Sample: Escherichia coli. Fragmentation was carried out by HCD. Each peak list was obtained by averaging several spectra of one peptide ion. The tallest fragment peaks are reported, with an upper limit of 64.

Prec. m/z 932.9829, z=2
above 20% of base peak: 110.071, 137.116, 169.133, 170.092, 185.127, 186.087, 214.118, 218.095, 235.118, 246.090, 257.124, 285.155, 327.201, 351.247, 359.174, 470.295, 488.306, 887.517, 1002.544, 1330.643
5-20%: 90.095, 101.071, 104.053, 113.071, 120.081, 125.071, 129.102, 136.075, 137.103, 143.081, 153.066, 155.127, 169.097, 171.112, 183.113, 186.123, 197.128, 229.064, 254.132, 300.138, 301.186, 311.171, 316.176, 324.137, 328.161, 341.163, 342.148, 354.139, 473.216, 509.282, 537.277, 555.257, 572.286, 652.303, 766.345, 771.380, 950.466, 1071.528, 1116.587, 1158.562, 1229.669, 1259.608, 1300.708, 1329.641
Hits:
1) NMINVALNN(deam)GTLQHPVK(deam), probability 55%
2) NMINVALNNGTLQ(deam)HPVK(deam), probability 15%
3) NMINVALN(deam)NGTLQHPVK(deam), probability 15%
Same sequence; the site is what is uncertain.
Taxon: Escherichia coli
Fragment assignments for the leading candidate: 101.071 -> imm(Q), 104.053 -> imm(M), 110.071 -> imm(H), 218.095 -> a2, 229.064 -> b2-17, 246.090 -> b2, 285.155 -> int(NVA), 327.201 -> y3-17, 341.163 -> b3-18, 342.148 -> b3-17, 359.174 -> b3, 473.216 -> b4, 555.257 -> b5-17, 572.286 -> b5